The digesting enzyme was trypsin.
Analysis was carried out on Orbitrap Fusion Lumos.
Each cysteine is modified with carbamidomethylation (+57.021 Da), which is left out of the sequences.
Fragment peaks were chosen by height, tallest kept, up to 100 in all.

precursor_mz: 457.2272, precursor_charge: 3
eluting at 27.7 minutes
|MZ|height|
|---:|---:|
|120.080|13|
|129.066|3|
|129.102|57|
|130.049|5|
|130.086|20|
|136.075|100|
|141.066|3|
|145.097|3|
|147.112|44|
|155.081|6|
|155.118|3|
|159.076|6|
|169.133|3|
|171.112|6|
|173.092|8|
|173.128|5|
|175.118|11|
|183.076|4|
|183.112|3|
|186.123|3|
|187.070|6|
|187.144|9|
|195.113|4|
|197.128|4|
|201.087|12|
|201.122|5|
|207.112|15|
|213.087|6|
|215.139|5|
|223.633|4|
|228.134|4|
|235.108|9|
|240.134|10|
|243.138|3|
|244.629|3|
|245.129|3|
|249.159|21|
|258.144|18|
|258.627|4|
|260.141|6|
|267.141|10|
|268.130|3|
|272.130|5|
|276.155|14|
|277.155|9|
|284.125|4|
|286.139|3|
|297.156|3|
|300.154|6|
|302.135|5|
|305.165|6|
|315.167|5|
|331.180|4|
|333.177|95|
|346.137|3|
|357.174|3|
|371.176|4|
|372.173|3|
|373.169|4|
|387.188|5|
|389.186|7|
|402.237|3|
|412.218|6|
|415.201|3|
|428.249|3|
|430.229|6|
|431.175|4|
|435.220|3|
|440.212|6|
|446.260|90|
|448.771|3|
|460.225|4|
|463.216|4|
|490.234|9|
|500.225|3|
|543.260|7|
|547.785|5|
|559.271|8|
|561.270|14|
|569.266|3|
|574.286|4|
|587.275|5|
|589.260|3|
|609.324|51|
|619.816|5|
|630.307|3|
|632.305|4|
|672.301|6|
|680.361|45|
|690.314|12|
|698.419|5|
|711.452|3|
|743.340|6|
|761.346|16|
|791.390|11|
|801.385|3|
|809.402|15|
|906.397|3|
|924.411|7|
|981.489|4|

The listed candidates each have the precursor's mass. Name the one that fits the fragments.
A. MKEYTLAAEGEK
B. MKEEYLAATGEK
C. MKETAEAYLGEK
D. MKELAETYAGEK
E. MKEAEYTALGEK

(C)
Compare the matched b and y ions: 7 for A, 7 for B, 18 for C, 7 for D and 12 for E.

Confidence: high
Assignments:
136.08  imm. Y
333.18  y3
446.26  y4
129.10  y1-H2O
609.32  y5
680.36  y6
147.11  y1
249.16  int YL-CO
130.09  y1-NH3
258.14  y2-H2O
761.35  b7
207.11  int AY-CO
809.40  y7
561.27  b5
276.16  y2
201.09  int AE
690.31  b6
791.39  y7-H2O
490.23  b4
235.11  int AY
277.16  int YL
173.09  int TA
389.19  b3
543.26  b5-H2O
924.41  b8
260.14  b2
305.17  y5 2+
300.15  int LGE
187.07  int GE
743.34  b7-H2O
155.08  int TA-H2O
159.08  int GE-CO
430.23  int KETA
672.30  b6-H2O
171.11  int LG
302.14  int ETA
315.17  y3-H2O
272.13  b5-H2O 2+
619.82  y11 2+
463.22  int YLGE
371.18  b3-H2O
431.18  int ETAE
284.13  int ETA-H2O
981.49  y9
373.17  int TAEA
223.63  y4 2+
183.08  int AE-H2O
145.10  int TA-CO
906.40  b8-H2O
428.25  y4-H2O
372.17  b7-H2O 2+